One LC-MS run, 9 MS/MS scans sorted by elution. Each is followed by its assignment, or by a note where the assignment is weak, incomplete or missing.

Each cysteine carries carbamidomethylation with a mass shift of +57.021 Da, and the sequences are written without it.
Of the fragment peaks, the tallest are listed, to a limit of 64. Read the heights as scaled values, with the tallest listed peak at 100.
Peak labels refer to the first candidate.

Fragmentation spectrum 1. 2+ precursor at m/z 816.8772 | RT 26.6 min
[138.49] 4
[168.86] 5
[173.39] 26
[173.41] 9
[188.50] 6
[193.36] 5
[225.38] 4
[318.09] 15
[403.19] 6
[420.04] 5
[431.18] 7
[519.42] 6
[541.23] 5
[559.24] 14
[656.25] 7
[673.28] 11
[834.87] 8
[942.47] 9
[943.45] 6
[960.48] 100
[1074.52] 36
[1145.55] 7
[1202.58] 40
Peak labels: [(960.48, "y9"), (1074.52, "y10"), (1145.55, "y11"), (1202.58, "y12"), (318.09, "b3"), (431.18, "b4"), (559.24, "b6"), (673.28, "b7"), (942.47, "y9-H2O"), (943.45, "y9-NH3"), (541.23, "b6-H2O"), (656.25, "b7-NH3")]
Top hit: N[Deamidated]SDLGANPTNDGSTIR - 85%

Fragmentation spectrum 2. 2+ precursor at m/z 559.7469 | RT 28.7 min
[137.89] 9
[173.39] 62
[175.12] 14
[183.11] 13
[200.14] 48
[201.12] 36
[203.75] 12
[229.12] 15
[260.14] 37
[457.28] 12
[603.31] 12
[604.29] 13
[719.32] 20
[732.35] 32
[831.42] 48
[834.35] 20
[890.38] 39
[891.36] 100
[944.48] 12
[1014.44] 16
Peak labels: [(175.12, "y1"), (604.29, "y4"), (719.32, "y5"), (834.35, "y6"), (891.36, "y7"), (200.14, "a2")]
Top hit: NLGDN[Deamidated]WQDR - 95%

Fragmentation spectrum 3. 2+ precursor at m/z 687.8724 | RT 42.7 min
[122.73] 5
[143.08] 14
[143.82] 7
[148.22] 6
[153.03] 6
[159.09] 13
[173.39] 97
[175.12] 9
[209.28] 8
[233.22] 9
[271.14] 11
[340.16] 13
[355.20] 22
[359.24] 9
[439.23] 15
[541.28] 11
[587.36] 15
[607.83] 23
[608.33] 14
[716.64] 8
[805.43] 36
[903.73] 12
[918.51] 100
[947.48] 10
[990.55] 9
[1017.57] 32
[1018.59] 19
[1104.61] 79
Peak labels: [(175.12, "y1"), (359.24, "y3"), (587.36, "y5"), (805.43, "y6"), (918.51, "y7"), (1017.57, "y8"), (1104.61, "y9"), (143.08, "b2"), (271.14, "b3"), (607.83, "y10-H2O^2"), (608.33, "y10-NH3^2"), (340.16, "b4-H2O"), (439.23, "b5-H2O"), (159.09, "W immonium")]
Top hit: AAQSVLW[Dioxidation]DLALR - 90%

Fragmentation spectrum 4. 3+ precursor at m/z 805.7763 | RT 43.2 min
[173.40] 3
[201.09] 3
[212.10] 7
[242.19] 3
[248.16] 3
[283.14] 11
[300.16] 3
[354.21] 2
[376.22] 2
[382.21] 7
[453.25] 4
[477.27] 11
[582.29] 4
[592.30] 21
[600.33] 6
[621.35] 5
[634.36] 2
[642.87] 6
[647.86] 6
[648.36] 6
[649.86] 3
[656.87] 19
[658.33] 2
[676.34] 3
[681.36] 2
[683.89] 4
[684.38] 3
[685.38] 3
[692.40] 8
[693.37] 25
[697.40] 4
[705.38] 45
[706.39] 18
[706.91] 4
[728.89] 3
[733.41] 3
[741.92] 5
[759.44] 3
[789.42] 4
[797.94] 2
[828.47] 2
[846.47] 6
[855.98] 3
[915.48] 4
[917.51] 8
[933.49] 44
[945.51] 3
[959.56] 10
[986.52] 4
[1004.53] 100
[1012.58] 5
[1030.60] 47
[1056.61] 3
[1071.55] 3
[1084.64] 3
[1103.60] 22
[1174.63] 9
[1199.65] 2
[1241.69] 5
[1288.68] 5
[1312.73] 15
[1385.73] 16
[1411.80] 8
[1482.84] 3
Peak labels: [(1199.65, "b12"), (600.33, "b12^2"), (1312.73, "b13"), (656.87, "b13^2"), (1411.80, "b14"), (1482.84, "b15"), (741.92, "b15^2"), (915.48, "y9-NH3"), (986.52, "y10-NH3"), (647.86, "b13-H2O^2"), (648.36, "b13-NH3^2"), (697.40, "b14-H2O^2"), (733.41, "b15-NH3^2")]
Top hit: QRVFGGQVAGQALVAAGRTVSADR picked at isotope +1 - 35%

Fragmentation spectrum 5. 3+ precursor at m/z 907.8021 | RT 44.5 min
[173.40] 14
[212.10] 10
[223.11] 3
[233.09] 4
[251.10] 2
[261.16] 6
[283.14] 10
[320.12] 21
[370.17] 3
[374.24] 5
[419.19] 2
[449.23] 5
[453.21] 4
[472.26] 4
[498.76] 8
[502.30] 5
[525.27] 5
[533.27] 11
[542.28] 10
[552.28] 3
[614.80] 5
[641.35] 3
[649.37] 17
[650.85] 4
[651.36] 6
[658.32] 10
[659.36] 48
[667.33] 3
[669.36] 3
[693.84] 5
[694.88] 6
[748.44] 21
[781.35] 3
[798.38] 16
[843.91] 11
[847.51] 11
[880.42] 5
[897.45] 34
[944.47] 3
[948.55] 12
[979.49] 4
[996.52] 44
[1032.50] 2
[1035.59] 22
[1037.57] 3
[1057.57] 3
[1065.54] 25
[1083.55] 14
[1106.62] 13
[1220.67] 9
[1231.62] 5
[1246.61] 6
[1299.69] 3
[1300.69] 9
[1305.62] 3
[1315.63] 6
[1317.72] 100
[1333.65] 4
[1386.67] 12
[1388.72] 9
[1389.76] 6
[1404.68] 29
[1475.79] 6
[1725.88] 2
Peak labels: [(261.16, "y2"), (374.24, "y3"), (502.30, "y4"), (649.37, "y5"), (748.44, "y6"), (847.51, "y7"), (948.55, "y8"), (1035.59, "y9"), (1106.62, "y10"), (1220.67, "y11"), (1317.72, "y12"), (659.36, "y12^2"), (694.88, "y13^2"), (1475.79, "y14"), (1725.88, "y16"), (472.26, "b5"), (798.38, "b8"), (897.45, "b9"), (996.52, "b10"), (1083.55, "b11"), (1246.61, "b12"), (1333.65, "b13"), (1404.68, "b14"), (1300.69, "y12-NH3"), (650.85, "y12-NH3^2"), (781.35, "b8-NH3"), (880.42, "b9-NH3"), (979.49, "b10-NH3"), (1065.54, "b11-H2O"), (1315.63, "b13-H2O"), (1386.67, "b14-H2O"), (212.10, "internal PN"), (223.11, "internal SY-CO"), (233.09, "internal SY-H2O"), (251.10, "internal SY"), (283.14, "internal APN"), (370.17, "internal SAPN"), (419.19, "internal YSAP"), (525.27, "internal PDNVV"), (651.36, "y12-NH3^2 isotope")]
Top hit: VPGAFPDNVVSYSAPNASTVVFQLNK - 75% / PVGAFPDNVVSYSAPNASTVVFQLNK - 20%

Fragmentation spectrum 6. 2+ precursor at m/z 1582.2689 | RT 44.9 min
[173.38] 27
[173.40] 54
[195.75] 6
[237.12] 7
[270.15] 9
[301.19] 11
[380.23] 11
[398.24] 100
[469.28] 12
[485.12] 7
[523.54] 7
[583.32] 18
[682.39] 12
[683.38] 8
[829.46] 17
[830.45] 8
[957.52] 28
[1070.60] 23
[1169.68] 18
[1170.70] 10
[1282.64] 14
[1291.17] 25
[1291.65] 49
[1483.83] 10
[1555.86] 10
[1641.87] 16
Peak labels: [(301.19, "y3"), (398.24, "y4"), (469.28, "y5"), (583.32, "y6"), (682.39, "y7"), (829.46, "y8"), (957.52, "y9"), (1070.60, "y10"), (1169.68, "y11"), (1483.83, "y14"), (1291.17, "y26^2"), (380.23, "y4-H2O"), (1282.64, "y26-NH3^2")]
Top hit: FYSGQPAN[Deamidated]GN[Deamidated]GGEQLSATNVVIQFVNAPPGK - 45% / FYSGQPANGN[Deamidated]GGEQ[Deamidated]LSATNVVIQFVNAPPGK - 10% / FYSGQPAN[Deamidated]GNGGEQ[Deamidated]LSATNVVIQFVNAPPGK - 10%

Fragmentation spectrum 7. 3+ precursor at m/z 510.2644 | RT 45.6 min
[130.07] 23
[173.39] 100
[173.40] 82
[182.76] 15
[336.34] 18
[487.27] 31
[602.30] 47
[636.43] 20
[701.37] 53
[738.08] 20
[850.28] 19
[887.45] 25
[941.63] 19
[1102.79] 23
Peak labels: [(487.27, "y4"), (602.30, "y5"), (701.37, "y6"), (887.45, "y8")]
Top hit: ASSPIWSVVDGPWK - 90%

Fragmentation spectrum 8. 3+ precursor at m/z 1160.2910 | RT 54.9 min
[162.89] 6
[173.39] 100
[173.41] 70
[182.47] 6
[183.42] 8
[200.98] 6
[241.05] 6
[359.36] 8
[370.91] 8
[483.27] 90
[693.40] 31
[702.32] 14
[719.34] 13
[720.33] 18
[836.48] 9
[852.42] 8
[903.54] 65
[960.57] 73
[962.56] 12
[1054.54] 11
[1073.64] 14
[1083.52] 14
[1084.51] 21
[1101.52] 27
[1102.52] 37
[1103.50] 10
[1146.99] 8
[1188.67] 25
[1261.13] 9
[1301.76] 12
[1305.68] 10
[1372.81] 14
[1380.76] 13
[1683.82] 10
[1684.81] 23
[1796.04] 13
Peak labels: [(483.27, "y5"), (693.40, "y7"), (903.54, "y9"), (960.57, "y10"), (1073.64, "y11"), (1188.67, "y12"), (1301.76, "y13"), (1372.81, "y14"), (1796.04, "y18"), (1380.76, "y28^2"), (719.34, "b7"), (1101.52, "b11"), (1683.82, "b17"), (702.32, "b7-NH3"), (1083.52, "b11-H2O"), (1084.51, "b11-NH3")]
Top hit: GDFQIGTPEGVPLGSDIPVNLAIN[Deamidated]LGPLPLPPGGR - 90%

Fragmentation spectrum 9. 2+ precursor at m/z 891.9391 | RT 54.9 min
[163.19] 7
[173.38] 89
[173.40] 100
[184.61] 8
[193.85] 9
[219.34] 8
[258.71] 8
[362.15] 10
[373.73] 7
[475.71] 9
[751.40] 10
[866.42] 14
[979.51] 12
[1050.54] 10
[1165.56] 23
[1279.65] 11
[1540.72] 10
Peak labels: [(751.40, "y5"), (866.42, "y6"), (979.51, "y7"), (1050.54, "y8"), (1165.56, "y9"), (1540.72, "y12")]
Top hit: IEDFLDALN[Deamidated]NWYIR - 80% / IEDFLDALNN[Deamidated]WYIR - 5%

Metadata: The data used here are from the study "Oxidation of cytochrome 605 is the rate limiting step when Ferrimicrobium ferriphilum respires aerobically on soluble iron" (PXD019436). Sample origin: Ferrimicrobium acidiphilum DSM 19497. Cells lysed in 1% SDS with sonication, reduced with TCEP, alkylated with iodoacetamide, chloroform-methanol precipitated, trypsin digested, SepPak cleaned, basic reverse phase fractionated into 12 fractions; nano C18 LC on Orbitrap Fusion, DDA HCD. Experimental condition: run type: fraction series; strain: DSM 19497; material: cells; fraction: basic reverse phase fraction 02. Digest: trypsin. Data were collected with HCD fragmentation on Orbitrap Fusion.